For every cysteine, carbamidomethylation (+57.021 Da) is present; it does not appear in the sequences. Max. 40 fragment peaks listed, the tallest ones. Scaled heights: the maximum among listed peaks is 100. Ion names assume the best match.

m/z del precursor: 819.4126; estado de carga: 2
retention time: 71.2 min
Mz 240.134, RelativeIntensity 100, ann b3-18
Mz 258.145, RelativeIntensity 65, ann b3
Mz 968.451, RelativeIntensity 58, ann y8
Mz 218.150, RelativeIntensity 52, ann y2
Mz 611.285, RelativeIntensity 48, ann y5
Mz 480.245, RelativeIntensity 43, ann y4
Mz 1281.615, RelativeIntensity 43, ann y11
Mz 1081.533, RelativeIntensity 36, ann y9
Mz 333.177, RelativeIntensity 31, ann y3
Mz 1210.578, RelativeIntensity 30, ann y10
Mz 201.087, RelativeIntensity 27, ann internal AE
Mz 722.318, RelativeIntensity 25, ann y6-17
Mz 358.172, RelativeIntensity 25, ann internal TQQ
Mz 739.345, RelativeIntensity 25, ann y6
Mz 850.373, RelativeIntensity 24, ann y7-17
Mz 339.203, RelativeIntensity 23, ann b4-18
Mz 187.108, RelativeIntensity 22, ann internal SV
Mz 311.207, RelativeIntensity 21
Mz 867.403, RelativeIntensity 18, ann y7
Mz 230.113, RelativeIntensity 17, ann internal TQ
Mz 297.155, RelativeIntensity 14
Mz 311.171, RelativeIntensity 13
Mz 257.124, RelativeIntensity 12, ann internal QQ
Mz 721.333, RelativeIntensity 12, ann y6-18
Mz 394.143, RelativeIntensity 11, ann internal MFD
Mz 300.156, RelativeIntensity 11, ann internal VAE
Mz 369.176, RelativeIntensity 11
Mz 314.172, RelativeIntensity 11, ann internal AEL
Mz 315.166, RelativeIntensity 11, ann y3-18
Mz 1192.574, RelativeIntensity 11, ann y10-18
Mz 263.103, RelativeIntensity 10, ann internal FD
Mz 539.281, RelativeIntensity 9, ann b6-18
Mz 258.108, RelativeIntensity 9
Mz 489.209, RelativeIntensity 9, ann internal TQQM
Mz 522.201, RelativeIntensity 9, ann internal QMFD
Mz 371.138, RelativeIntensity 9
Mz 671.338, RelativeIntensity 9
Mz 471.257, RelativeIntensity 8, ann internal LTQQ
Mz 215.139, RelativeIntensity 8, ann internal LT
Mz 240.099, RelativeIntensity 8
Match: GLSVAELTQQMFDAK
Probability: 99%
Molecular formula: C71H116N18O24S
Calculated monoisotopic mass: 1636.8131 Da
Bond coverage: 11 of 14
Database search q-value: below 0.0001
Precursor neutral mass: 1636.811 Da
Order not fixed by the main ion series: G1-S3, A14-K15

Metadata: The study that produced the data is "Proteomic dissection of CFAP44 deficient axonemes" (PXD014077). Derived from Leishmania mexicana MHOM/GT/2001/U1103. The study asks how loss of the axonemal protein CFAP44 changes the protein composition of the Leishmania mexicana flagellar axoneme. Flagellar skeletons were purified from CFAP44 knockout promastigotes and the parental Cas9 T7 line and compared by label-free quantitative proteomics. Proteins were subjected to digestion with trypsin. Fragmentation was carried out by HCD, with Q Exactive as the instrument.